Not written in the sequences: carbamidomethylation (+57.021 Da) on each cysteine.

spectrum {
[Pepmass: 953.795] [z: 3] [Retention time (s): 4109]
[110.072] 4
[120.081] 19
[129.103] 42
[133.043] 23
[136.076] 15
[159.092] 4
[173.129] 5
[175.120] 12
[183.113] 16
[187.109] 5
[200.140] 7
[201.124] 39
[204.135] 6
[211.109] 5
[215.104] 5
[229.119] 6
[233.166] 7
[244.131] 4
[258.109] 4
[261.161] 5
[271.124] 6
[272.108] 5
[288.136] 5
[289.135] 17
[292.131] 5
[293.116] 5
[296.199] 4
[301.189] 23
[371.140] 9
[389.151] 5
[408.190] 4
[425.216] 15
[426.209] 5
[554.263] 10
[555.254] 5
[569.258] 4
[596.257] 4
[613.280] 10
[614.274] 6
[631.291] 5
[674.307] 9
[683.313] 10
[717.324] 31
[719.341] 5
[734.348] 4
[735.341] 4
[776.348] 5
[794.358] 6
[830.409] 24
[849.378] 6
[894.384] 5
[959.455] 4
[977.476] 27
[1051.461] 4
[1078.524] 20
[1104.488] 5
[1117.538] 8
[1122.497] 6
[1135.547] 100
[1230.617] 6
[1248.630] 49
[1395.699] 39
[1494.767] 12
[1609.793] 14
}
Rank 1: EVCKNYQEAKDVFLGTFLYEYSR
Probability: 99%
Modifications: only the fixed ones | Calculated monoisotopic mass: 2858.3585 Da | Intensity explained: 78% | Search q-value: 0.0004 | Source protein: Albumin (ALB, A0A6J2DJK1) | Location: 338-360 | Taxon: Zalophus californianus | Observed mass: 2858.363 Da
Identified fragments: F immonium = 120.081; C(cam) immonium = 133.043; Y immonium = 136.076; y(1) = 175.120; internal DV-CO = 187.109; internal AK = 200.140; a(2) = 201.124; b(2)-H2O = 211.109; internal DV = 215.104; b(2) = 229.119; internal FL-CO = 233.166; internal KD = 244.131; internal QE = 258.109; internal FL = 261.161; internal CK = 289.135; internal YQ = 292.131; internal YE = 293.116; b(3)-H2O = 371.140; b(3) = 389.151; y(3)-NH3 = 408.190; y(3) = 425.216; y(4) = 554.263; b(5)-H2O = 613.280; b(5) = 631.291; b(11)-H2O++ = 674.307; b(11)++ = 683.313; y(5) = 717.324; b(6)-H2O = 776.348; b(6) = 794.358; y(6) = 830.409; y(7) = 977.476; b(8) = 1051.461; y(8) = 1078.524; b(9)-H2O = 1104.488; y(9)-H2O = 1117.538; b(9) = 1122.497; y(9) = 1135.547; y(10)-H2O = 1230.617; y(10) = 1248.630; y(11) = 1395.699; y(12) = 1494.767; y(13) = 1609.793

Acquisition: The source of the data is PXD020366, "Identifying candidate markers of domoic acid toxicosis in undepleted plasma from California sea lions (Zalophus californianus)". Sample origin: Zalophus californianus. Digested with trypsin. Run on Orbitrap Fusion Lumos.